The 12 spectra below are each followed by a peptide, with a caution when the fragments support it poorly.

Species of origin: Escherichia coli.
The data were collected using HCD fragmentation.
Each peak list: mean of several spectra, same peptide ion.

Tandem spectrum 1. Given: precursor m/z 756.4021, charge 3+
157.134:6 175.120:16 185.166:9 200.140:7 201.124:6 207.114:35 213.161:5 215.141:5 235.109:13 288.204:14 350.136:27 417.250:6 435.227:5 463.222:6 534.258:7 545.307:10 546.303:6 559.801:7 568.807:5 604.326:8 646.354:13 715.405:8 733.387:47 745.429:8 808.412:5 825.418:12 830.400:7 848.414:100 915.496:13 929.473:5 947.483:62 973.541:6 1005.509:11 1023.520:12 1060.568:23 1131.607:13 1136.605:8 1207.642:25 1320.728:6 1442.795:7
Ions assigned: {"175.12": "y1 +R", "288.20": "y2 +L", "417.25": "y3 +E", "545.31": "y4 +Q", "646.35": "y5 +T", "733.39": "y6 +S", "848.41": "y7 +D", "947.48": "y8 +V", "1060.57": "y9 +L", "1131.61": "y10 +A", "1442.80": "y13 +PTL", "235.11": "b2 +SF", "350.14": "b3 +D", "463.22": "b4 +I", "534.26": "b5 +A", "825.42": "b7 +KY", "1023.52": "b9 +PT", "1136.61": "b10 +L", "568.81": "b10 2+", "1207.64": "b11 +A", "604.33": "b11 2+", "1320.73": "b12 +L", "830.40": "y7-H2O", "929.47": "y8-H2O", "1005.51": "b9-H2O", "559.80": "b10-H2O 2+", "207.11": "a2", "435.23": "a4", "185.17": "LV-CO internal", "200.14": "AK internal", "213.16": "LV internal", "215.14": "TL internal", "546.30": "y4 isotope"}
Best candidate: SFDIAKYPTLALVDSTQELR
Conf.: 99%
Calculated mass: 2266.1845 Da

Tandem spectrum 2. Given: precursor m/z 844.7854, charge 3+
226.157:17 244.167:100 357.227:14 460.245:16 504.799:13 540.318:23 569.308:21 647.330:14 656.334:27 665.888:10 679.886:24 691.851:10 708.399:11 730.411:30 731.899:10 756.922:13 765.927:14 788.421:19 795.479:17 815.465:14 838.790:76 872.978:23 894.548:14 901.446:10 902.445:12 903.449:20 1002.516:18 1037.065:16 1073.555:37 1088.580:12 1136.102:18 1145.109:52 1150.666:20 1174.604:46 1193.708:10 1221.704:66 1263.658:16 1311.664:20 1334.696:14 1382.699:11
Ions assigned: {"244.17": "y2 +PK", "460.25": "y4 +SE", "788.42": "y7 +KAE", "903.45": "y8 +D", "1002.52": "y9 +V", "1073.56": "y10 +A", "1174.60": "y11 +T", "1311.66": "y12 +H", "656.33": "y12 2+", "1382.70": "y13 +A", "691.85": "y13 2+", "1088.58": "y21 2+", "357.23": "b3 +SIR", "569.31": "b5 +PD", "795.48": "b7 +II", "894.55": "b8 +V", "504.80": "b9 2+ +N", "540.32": "b10 2+ +A", "1150.67": "b11 +A", "1221.70": "b12 +A", "679.89": "b13 2+ +H", "730.41": "b14 2+ +T", "765.93": "b15 2+ +A", "815.47": "b16 2+ +V", "872.98": "b17 2+ +D", "1037.07": "b20 2+ +KAE", "1145.11": "b22 2+ +SE", "226.16": "y2-H2O", "647.33": "y12-H2O 2+", "756.92": "b15-H2O 2+", "1136.10": "b22-H2O 2+", "1193.71": "a12", "838.79": "p-H2O 3+"}
Best candidate: SIRPDIIVNAAAHTAVDKAESEPK
Conf.: 99%
Calculated mass: 2531.3344 Da

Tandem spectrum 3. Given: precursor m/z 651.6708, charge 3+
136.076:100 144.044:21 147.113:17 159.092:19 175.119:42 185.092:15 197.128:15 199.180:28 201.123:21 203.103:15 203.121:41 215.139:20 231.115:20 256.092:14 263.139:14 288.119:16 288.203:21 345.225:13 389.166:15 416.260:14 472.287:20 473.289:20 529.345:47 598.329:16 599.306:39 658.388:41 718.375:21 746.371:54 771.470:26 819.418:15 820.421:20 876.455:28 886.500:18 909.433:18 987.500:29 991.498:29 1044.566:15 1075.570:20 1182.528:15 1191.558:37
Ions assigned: {"175.12": "y1 +R", "288.20": "y2 +L", "416.26": "y3 +Q", "529.35": "y4 +L", "658.39": "y5 +E", "771.47": "y6 +L", "886.50": "y7 +D", "1044.57": "y9 +GT", "599.31": "b5", "746.37": "b6 +F", "909.43": "b7 +Y", "1182.53": "b10 +GTD", "718.38": "a6", "136.08": "Imm-Y", "159.09": "Imm-W"}
Best candidate: RQWGAFYGTDLELQLR
Conf.: 99%
Calculated mass: 1951.9904 Da

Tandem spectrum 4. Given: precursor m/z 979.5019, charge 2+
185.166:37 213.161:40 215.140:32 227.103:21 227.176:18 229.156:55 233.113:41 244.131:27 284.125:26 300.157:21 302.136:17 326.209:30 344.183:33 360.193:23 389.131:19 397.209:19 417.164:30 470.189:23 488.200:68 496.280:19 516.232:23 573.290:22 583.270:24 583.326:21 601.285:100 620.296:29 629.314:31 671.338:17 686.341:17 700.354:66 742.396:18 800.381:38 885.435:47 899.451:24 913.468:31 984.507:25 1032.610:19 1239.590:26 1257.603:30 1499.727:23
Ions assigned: {"233.11": "y2 +VD", "302.14": "b3 +SDV", "417.16": "b4 +D", "488.20": "b5 +A", "601.29": "b6 +L", "700.35": "b7 +V", "885.44": "b9 +NA", "984.51": "b10 +V", "1257.60": "b13 +DSA", "1499.73": "b15 +LE", "284.13": "b3-H2O", "470.19": "b5-H2O", "583.27": "b6-H2O", "1239.59": "b13-H2O", "573.29": "a6", "185.17": "LV-CO internal", "213.16": "LV internal", "227.18": "LL internal", "300.16": "DAL internal"}
Best candidate: SDVDALVNAVDSALELLVD
Conf.: 99%
Calculated mass: 1956.9892 Da

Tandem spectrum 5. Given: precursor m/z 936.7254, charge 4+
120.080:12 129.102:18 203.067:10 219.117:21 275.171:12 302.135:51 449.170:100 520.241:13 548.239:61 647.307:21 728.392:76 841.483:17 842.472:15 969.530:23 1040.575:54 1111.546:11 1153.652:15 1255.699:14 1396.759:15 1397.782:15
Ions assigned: {"275.17": "y3 +GAK", "728.39": "y7", "841.48": "y8 +L", "969.53": "y9 +Q", "1040.58": "y10 +A", "1153.65": "y11 +I", "203.07": "b2 +SD", "302.14": "b3 +V", "449.17": "b4 +M[Oxidation]", "548.24": "b5 +V", "647.31": "b6 +V", "129.10": "y1-H2O", "520.24": "a5", "120.08": "Imm-F", "842.47": "y8 isotope"}
Best candidate: SDVM[Oxidation]VVGFDGTPDGEKAVNDGKLAATIAQLPDQIGAK
Conf.: 90%
Calculated mass: 3742.8724 Da

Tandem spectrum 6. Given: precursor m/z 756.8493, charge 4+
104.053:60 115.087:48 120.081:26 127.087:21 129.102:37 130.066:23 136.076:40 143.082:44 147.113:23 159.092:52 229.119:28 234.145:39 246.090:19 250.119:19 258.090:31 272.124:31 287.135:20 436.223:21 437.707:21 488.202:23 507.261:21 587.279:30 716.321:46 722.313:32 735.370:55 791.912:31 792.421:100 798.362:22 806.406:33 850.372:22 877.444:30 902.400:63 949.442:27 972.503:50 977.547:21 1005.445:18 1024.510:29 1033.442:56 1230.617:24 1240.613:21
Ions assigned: {"147.11": "y1 +K", "234.15": "y2 +S", "792.42": "y7", "977.55": "y9 +GK", "735.37": "y13 2+", "791.91": "y14 2+ +L", "587.28": "b5", "716.32": "b6 +E", "902.40": "b7 +W", "1033.44": "b8 +M", "129.10": "y1-H2O", "1005.45": "a8", "229.12": "ID internal", "104.05": "Imm-M", "120.08": "Imm-F", "136.08": "Imm-Y", "159.09": "Imm-W"}
Best candidate: SDRIDEWMMN[Deamidated]YLTEFDGKPFQSVSK
Conf.: 90%
Calculated mass: 3023.3681 Da

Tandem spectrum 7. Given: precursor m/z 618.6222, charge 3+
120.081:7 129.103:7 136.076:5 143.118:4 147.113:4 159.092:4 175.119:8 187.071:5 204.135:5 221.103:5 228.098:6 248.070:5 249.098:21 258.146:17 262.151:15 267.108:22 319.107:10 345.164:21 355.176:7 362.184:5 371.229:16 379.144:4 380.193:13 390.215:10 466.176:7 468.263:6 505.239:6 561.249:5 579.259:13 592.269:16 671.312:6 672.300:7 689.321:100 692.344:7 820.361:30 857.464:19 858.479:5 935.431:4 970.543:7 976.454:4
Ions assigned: {"175.12": "y1 +R", "262.15": "y2 +S", "505.24": "y4 +NE", "592.27": "y5 +S", "689.32": "y6 +P", "345.16": "y6 2+", "820.36": "y7 +M", "976.45": "y9 +GV", "248.07": "b2 +SC[Carbamidomethyl]", "319.11": "b3 +A", "466.18": "b4 +F", "579.26": "b5 +L", "692.34": "b6 +I", "935.43": "b9 +ADG", "671.31": "y6-H2O", "672.30": "y6-NH3", "561.25": "b5-H2O", "187.07": "AD internal", "379.14": "C[Carbamidomethyl]AF internal", "120.08": "Imm-F"}
Best candidate: SC[Carbamidomethyl]AFLIADGVMPSNESR
Conf.: 99%
Calculated mass: 1852.8448 Da

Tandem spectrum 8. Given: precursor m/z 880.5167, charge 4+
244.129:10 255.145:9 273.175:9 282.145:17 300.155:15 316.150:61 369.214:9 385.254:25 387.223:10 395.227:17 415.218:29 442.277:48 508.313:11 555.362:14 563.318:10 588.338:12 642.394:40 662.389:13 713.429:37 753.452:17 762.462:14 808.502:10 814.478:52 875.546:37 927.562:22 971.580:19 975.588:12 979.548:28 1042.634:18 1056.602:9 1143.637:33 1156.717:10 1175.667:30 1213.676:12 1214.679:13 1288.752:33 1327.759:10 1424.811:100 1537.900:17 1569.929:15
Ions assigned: {"385.25": "y3 +IPR", "442.28": "y4 +G", "555.36": "y5 +L", "642.39": "y6 +S", "713.43": "y7 +A", "814.48": "y8 +T", "927.56": "y9 +L", "1056.60": "y10 +E", "1143.64": "y11 +S", "1327.76": "y13 +AI", "1424.81": "y14 +P", "1537.90": "y15 +L", "316.15": "b3 +SDL", "415.22": "b4 +V", "753.45": "b7 +PKL", "979.55": "b9 +PE", "1175.67": "b11 +PV", "588.34": "b11 2+", "1288.75": "b12 +L", "1569.93": "b15 +PAL", "255.15": "y2-NH3", "563.32": "y11-H2O 2+", "387.22": "a4", "282.15": "PTT-H2O internal", "300.16": "PTT internal", "369.21": "PAIS internal", "662.39": "PKLPEP internal"}
Best candidate: SDLVPKLPEPVLPALPTTILPAISELTASLGIPR
Conf.: 99%
Calculated mass: 3518.0375 Da

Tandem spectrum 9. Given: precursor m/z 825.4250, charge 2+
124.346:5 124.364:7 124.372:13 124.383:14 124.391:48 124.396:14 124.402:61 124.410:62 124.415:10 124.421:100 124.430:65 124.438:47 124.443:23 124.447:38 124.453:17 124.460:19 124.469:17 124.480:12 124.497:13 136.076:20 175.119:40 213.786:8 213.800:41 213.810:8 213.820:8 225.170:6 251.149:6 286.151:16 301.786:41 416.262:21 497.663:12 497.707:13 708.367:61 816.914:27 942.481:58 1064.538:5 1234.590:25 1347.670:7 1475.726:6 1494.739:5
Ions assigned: {"175.12": "y1 +R", "416.26": "y3 +LQ", "708.37": "y5 +YE", "1064.54": "y8 +LQD", "942.48": "b8", "1234.59": "b10 +YE", "1347.67": "b11 +L", "1475.73": "b12 +Q", "286.15": "y2-NH3", "816.91": "p-NH3 2+", "136.08": "Imm-Y"}
Best candidate: RINAMLQDYELQR
Conf.: 90%
Calculated mass: 1648.8355 Da

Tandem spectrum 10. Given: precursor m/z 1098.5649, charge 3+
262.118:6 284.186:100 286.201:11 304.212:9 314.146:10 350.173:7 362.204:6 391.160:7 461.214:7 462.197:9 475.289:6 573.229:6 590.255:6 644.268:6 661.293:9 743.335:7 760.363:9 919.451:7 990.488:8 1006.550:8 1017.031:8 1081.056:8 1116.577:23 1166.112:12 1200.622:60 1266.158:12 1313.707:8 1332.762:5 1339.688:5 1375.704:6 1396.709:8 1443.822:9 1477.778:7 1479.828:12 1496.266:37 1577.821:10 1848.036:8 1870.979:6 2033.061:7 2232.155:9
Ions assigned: {"919.45": "y8", "990.49": "y9 +A", "1200.62": "y11 +PI", "1313.71": "y12 +L", "1577.82": "y14 +TY", "1375.70": "b12", "1496.27": "y26-NH3 2+"}
Best candidate: SPTYWNNAKTVINQVTYLPIASEVTDVNR
Conf.: 90%
Calculated mass: 3292.6728 Da

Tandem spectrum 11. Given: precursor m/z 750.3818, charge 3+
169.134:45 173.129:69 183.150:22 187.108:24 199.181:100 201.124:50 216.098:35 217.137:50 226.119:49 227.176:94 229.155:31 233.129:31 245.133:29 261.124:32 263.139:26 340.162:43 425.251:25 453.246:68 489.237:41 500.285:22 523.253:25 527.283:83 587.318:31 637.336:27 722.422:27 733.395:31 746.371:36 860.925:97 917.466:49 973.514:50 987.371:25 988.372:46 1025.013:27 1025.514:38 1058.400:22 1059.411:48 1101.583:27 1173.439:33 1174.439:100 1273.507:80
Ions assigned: {"860.93": "y16 2+", "917.47": "y17 2+ +I", "1025.01": "y19 2+ +SQ", "201.12": "b2 +SL", "173.13": "a2", "1025.51": "y19 2+ isotope"}
Best candidate: SLSQIGGDALNRFESGIYGHK
Conf.: 60%
Lower-ranked matches: none of these (prob. 40%)

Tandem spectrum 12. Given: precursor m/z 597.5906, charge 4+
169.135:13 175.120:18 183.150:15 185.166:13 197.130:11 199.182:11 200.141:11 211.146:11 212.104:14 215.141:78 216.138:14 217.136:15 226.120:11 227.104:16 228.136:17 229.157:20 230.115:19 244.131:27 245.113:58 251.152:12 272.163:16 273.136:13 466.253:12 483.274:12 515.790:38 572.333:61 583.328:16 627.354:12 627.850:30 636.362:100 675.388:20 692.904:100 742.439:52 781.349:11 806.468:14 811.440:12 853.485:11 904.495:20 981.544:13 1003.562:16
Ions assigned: {"175.12": "y1 +R", "466.25": "y8 2+", "515.79": "y9 2+ +V", "572.33": "y10 2+ +L", "636.36": "y11 2+ +Q", "692.90": "y12 2+ +L", "742.44": "y13 2+ +V", "806.47": "y14 2+ +Q", "216.14": "b2 +SK", "675.39": "b7", "904.50": "b9 +TQ", "1003.56": "b10 +V", "627.35": "y11-H2O 2+", "627.85": "y11-NH3 2+", "197.13": "TL-H2O internal", "200.14": "QV-CO internal", "212.10": "TQ-H2O internal", "215.14": "TL internal", "226.12": "AAT-H2O internal", "228.14": "QV internal", "230.12": "TQ internal", "244.13": "AAT internal"}
Best candidate: SKFGLAATQVLQLVETLREAGR
Conf.: 90%
Calculated mass: 2386.3332 Da